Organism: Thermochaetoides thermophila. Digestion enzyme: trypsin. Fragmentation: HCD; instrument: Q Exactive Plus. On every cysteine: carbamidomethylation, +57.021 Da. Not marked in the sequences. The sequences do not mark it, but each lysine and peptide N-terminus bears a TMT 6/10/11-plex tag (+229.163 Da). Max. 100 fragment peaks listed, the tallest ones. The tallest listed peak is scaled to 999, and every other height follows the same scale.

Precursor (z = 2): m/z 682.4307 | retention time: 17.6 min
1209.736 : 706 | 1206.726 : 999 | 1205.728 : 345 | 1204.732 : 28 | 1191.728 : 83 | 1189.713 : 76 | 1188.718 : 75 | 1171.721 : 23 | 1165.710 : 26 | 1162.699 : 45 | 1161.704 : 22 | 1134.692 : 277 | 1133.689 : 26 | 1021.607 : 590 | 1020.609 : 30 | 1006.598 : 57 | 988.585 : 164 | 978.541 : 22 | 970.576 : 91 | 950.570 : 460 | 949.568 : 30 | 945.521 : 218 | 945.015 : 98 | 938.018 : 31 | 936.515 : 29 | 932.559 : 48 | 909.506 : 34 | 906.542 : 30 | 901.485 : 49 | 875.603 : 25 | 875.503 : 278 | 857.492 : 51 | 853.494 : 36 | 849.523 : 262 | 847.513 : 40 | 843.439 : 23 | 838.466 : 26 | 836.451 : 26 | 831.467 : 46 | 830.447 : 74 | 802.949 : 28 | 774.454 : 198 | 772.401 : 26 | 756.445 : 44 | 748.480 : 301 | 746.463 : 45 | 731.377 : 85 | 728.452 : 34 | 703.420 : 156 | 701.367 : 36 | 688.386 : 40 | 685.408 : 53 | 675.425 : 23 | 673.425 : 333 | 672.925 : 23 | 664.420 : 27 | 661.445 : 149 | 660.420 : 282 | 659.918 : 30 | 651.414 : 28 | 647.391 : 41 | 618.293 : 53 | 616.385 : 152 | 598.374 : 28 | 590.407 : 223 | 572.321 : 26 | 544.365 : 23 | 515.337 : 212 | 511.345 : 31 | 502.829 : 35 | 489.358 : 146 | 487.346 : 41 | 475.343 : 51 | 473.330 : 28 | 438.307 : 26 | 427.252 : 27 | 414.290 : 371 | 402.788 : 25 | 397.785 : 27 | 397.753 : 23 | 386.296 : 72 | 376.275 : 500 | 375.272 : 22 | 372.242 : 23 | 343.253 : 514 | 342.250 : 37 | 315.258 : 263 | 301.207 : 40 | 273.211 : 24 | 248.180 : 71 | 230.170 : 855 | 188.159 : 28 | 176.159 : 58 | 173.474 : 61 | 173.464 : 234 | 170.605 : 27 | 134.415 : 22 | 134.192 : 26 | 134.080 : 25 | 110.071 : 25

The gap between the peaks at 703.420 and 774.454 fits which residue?
The distance between the peaks is 71.034, which fits the residue mass of alanine (A), 71.037.

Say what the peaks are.
376.28 (y1); 489.36 (y2); 590.41 (y3); 661.45 (y4); 748.48 (y5); 849.52 (y6); 950.57 (y7); 1021.61 (y8); 343.25 (b1); 414.29 (b2); 515.34 (b3); 616.39 (b4); 703.42 (b5); 774.45 (b6); 875.50 (b7); 988.59 (b8); 932.56 (y7-H2O); 598.37 (b4-H2O); 685.41 (b5-H2O); 756.45 (b6-H2O); 857.49 (b7-H2O); 970.58 (b8-H2O); 315.26 (a1); 386.30 (a2); 487.35 (a3); 675.43 (a5); 746.46 (a6); 673.43 (precursor-H2O^2); 230.17 (tag ion)

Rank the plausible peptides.
LATTSATLK (prob. 0.99)
Apparently also in the isolation window: AAAEEAAAEEAAKK (3+, m/z 683.06): 372.24 (b2); 572.32 (b4); 701.37 (b5); 772.40 (b6); 843.44 (b7); 875.60 (y4); 1133.69 (y6); 1204.73 (y7)